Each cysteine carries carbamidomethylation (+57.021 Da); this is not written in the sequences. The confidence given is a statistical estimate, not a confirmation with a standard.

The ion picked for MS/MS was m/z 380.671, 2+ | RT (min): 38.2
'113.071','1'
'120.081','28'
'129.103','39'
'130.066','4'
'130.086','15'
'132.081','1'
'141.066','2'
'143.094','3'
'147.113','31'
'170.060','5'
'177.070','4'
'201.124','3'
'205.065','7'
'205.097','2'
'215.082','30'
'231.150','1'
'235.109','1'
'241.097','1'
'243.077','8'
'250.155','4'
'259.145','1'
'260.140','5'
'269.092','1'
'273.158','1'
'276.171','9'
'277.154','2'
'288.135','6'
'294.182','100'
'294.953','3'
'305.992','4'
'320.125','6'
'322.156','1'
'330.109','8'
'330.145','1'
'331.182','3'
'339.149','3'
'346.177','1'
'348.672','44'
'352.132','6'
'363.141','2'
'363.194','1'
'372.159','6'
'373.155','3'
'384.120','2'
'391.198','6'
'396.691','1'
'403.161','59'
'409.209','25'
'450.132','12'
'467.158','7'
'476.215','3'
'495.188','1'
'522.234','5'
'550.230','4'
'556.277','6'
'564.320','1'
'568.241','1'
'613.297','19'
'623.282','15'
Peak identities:
y1 +K	147.113
y2 +F	294.182
y3 +D	409.209
y4 +F	556.277
y5 +G	613.297
b2 +M(ox)G	205.065
b3 +F	352.132
b4 +D	467.158
y1-H2O	129.103
y1-NH3	130.086
y2-H2O	276.171
y2-NH3	277.154
y3-H2O	391.198
b2-CH4SO	141.066
b3-CH4SO	288.135
b4-CH4SO	403.161
b5-CH4SO	550.230
a2	177.070
precursor-CH4SO^2+	348.672
precursor-NH3^2+	372.159
GF internal	205.097
GFD internal	320.125
immonium F	120.081
Hits:
#1 M(ox)GFDFK, probability 0.99
Chemical formula: C35H49N7O10S | Theoretical neutral mass: 759.3262 Da | Bonds covered: 5 of 5 | Organism: Homo sapiens

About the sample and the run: The sample under study is from Homo sapiens. The protease used was trypsin. Ions fragmented via HCD.